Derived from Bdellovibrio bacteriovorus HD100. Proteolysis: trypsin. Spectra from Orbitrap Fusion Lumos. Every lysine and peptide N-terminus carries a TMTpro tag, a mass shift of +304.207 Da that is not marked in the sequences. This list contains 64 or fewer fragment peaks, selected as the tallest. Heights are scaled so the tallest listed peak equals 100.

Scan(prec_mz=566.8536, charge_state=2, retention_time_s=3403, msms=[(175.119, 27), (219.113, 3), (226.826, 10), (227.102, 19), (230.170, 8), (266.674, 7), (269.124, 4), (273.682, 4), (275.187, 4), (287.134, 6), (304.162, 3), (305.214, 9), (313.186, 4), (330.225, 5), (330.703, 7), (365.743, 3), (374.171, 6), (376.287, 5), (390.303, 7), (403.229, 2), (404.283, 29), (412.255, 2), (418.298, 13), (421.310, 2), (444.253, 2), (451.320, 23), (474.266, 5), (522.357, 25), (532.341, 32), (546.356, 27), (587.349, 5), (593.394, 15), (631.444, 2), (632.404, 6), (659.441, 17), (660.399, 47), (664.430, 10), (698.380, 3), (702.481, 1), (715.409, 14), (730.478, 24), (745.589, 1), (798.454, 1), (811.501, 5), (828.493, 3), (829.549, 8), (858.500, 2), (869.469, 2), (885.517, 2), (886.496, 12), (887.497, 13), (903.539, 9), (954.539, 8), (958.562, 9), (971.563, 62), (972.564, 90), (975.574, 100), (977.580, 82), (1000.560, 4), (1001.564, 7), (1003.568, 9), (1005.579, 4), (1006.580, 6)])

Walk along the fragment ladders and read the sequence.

The precursor is at m/z 566.8536, its charge is 2+, and its neutral mass is 1131.693 Da.

y ladder from the C-terminus, baseline water + proton = 19.018:
y1 175.119: +156.101 = R
y2 304.162: +129.043 = E
y3 403.229: +99.067 = V
y4 474.266: +71.037 = A
y5 587.349: +113.083 = L/I
y6 715.409: +128.060 = Q
MH+ - last y ion: 417.29 = L/I with the terminal +304.21

The b-ion series, read from the N-terminus, with a start of 1.007 (one proton):
b1 418.298: +417.291 = L/I with the terminal +304.21
b2 546.356: +128.058 = Q
b3 659.441: +113.085 = L/I
b4 730.478: +71.037 = A
b5 829.549: +99.071 = V
Last b ion to MH+ minus water: 285.14 = tentatively E + R, or V + W, order unknown

The peptide in the match is IQIAVER, at 1131.694 Da by calculation. The ladders do not distinguish L from I.

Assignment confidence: 0.99
Marked peaks:
- y1+, 175.119
- y2-NH3+, 287.134
- y2+, 304.162
- whole tag, 305.214
- a1+, 390.303
- y3+, 403.229
- b1+, 418.298
- y4+, 474.266
- b2+, 546.356
- y5+, 587.349
- a3+, 631.444
- b3+, 659.441
- y6-NH3+, 698.380
- a4+, 702.481
- y6+, 715.409
- b4+, 730.478
- b5+, 829.549